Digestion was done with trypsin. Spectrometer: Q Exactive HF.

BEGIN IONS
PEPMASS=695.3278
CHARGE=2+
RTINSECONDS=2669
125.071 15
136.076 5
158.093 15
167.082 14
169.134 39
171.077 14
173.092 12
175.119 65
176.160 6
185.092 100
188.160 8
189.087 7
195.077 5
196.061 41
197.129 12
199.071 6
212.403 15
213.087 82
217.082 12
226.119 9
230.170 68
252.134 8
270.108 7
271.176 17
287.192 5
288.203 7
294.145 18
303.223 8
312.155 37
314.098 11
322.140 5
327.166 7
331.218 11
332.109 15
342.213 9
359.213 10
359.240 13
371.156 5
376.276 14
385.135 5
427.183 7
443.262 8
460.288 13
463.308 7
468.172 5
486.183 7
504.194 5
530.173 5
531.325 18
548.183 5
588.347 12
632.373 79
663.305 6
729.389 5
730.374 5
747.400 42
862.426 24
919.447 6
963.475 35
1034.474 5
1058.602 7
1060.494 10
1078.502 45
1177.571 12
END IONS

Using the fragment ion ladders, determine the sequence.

The 2+ precursor at m/z 695.3278 corresponds to a neutral mass of 1388.641 Da.

y ions, from the C-terminus, starting at water plus a proton (19.018):
y1 175.119: +156.101 = R
y2 288.203: +113.084 = L/I
y3 359.240: +71.037 = A
y4 460.288: +101.048 = T
y5 531.325: +71.037 = A
y6 632.373: +101.048 = T
y7 747.400: +115.027 = D
y8 862.426: +115.026 = D
y9 963.475: +101.049 = T
y10 1078.502: +115.027 = D
y11 1177.571: +99.069 = V
Remainder from the last y ion to MH+: 212.08 = a gap that fits D + P (order open)

Beginning at a proton (1.007), read the b ions from the N-terminus:
b2 213.087: +212.080 = a gap that fits D + P (order open)
b3 312.155: +99.068 = V
b4 427.183: +115.028 = D

Together the steps give [212.080 Da]VDTDDTATALR, with each open stretch written as its mass. Any L could be I.

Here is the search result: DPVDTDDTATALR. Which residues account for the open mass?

212.080 Da is DP, whose residues add up to 212.080.
Its calculated mass is 1388.642 Da, and the precursor gives 1388.641.

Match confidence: almost certain, 99%
Ions assigned: y1 = 175.119 | y2 = 288.203 | y3 = 359.240 | y4 = 460.288 | y5 = 531.325 | y6 = 632.373 | y7 = 747.400 | y8 = 862.426 | y9 = 963.475 | y10 = 1078.502 | y11 = 1177.571 | b2 = 213.087 | b3 = 312.155 | b4 = 427.183 | y1-NH3 = 158.093 | y2-NH3 = 271.176 | y3-NH3 = 342.213 | y4-NH3 = 443.262 | y7-H2O = 729.389 | y7-NH3 = 730.374 | y10-H2O = 1060.494 | b2-H2O = 195.077 | b3-H2O = 294.145 | a2 = 185.092 | internal-PV-CO = 169.134 | internal-TA = 173.092 | internal-DT-CO = 189.087 | internal-PV = 197.129 | internal-DT-H2O = 199.071 | internal-DT = 217.082 | internal-DTD-H2O = 314.098 | internal-DTD = 332.109